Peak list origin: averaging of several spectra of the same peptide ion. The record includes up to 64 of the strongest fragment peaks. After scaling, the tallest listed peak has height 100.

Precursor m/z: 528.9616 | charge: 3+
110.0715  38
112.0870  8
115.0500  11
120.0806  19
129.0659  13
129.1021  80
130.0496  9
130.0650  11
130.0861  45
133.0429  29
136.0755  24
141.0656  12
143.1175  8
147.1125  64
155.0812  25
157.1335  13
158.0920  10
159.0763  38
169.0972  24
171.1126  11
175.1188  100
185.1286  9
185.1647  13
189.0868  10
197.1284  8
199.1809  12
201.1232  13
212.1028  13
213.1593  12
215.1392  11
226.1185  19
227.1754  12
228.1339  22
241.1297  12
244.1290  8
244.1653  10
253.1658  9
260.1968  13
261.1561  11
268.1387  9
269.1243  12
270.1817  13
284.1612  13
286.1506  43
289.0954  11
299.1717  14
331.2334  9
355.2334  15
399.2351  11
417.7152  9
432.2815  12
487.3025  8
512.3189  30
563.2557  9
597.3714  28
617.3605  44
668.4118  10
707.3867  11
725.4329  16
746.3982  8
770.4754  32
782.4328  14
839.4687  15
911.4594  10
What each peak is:
129.1021: y1-18
147.1125: y1
130.0861: y1-17
617.3605: y6
597.3714: b5
725.4329: b7
839.4687: b9
782.4328: b8
260.1968: y2
432.2815: y4
668.4118: b6
185.1286: b3(2+)
331.2334: y3
253.1658: b2-17
746.3982: y7
112.0870: imm R-17
Likeliest peptide: LRVLDAGGGEGQTAIK [confident]
Mods: none
Molecular formula: C67H117N21O23
Calculated monoisotopic mass: 1583.8631 Da
Protein match: tRNA 5-carboxymethoxyuridine methyltransferase (cmoM, P36566)
Protein's organism: Escherichia coli

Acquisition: The sample was prepared from Escherichia coli. MS2 fragmentation method: HCD.